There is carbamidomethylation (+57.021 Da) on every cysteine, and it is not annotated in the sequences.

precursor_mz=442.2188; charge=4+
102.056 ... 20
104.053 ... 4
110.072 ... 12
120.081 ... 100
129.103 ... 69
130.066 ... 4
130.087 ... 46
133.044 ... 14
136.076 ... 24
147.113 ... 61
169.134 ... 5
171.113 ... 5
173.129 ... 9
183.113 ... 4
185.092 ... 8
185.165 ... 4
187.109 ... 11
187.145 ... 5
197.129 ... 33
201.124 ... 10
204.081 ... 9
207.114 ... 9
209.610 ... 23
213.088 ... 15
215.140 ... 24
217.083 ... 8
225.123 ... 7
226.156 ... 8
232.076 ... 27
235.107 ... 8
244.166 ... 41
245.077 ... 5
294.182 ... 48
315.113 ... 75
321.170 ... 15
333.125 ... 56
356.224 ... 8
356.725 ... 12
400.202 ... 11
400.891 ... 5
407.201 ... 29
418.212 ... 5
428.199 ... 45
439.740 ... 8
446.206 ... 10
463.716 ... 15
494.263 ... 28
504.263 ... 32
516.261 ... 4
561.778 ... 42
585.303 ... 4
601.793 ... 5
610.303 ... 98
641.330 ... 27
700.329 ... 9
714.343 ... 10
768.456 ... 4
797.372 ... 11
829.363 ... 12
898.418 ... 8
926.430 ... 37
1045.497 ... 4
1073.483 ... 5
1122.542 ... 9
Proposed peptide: CATITPDEARVEEFK
Match probability: 99%
Close rivals: nothing close
Elemental formula: C75H120N20O27S | Calculated mass: 1764.8352 Da | From protein: Isocitrate dehydrogenase [NADP], mitochondrial (IDH2, P48735) | Position in protein: 113-127 | Taxon: Homo sapiens | Precursor neutral mass: 1764.846 Da
Peak identities:
102.056 ... 20 [imm E]
104.053 ... 4 [unknown]
110.072 ... 12 [unknown]
120.081 ... 100 [imm F]
129.103 ... 69 [y1-H2O]
130.066 ... 4 [unknown]
130.087 ... 46 [y1-NH3]
133.044 ... 14 [a1]
136.076 ... 24 [unknown]
147.113 ... 61 [y1]
169.134 ... 5 [unknown]
171.113 ... 5 [unknown]
173.129 ... 9 [unknown]
183.113 ... 4 [unknown]
185.092 ... 8 [int. PD-CO]
185.165 ... 4 [unknown]
187.109 ... 11 [unknown]
187.145 ... 5 [int. TI-CO]
197.129 ... 33 [int. TI-H2O]
201.124 ... 10 [unknown]
204.081 ... 9 [a2]
207.114 ... 9 [unknown]
209.610 ... 23 [unknown]
213.088 ... 15 [int. PD]
215.140 ... 24 [int. TI]
217.083 ... 8 [int. DE-CO]
225.123 ... 7 [unknown]
226.156 ... 8 [unknown]
232.076 ... 27 [b2]
235.107 ... 8 [unknown]
244.166 ... 41 [unknown]
245.077 ... 5 [int. DE]
294.182 ... 48 [y2]
315.113 ... 75 [b3-H2O]
321.170 ... 15 [unknown]
333.125 ... 56 [b3]
356.224 ... 8 [unknown]
356.725 ... 12 [unknown]
400.202 ... 11 [unknown]
400.891 ... 5 [unknown]
407.201 ... 29 [y10+++]
418.212 ... 5 [a4]
428.199 ... 45 [b4-H2O]
439.740 ... 8 [y7++]
446.206 ... 10 [b4]
463.716 ... 15 [unknown]
494.263 ... 28 [unknown]
504.263 ... 32 [y8++]
516.261 ... 4 [unknown]
561.778 ... 42 [y9++]
585.303 ... 4 [unknown]
601.793 ... 5 [y10-NH3++]
610.303 ... 98 [y10++]
641.330 ... 27 [unknown]
700.329 ... 9 [unknown]
714.343 ... 10 [unknown]
768.456 ... 4 [unknown]
797.372 ... 11 [unknown]
829.363 ... 12 [unknown]
898.418 ... 8 [unknown]
926.430 ... 37 [unknown]
1045.497 ... 4 [unknown]
1073.483 ... 5 [unknown]
1122.542 ... 9 [y9]

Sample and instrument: The sample is from Homo sapiens. Sample details: material: colorectal tissue, microdissected cells (FFPE); clinical group: adenoma. Proteins were subjected to digestion with trypsin. Fragmentation method: HCD.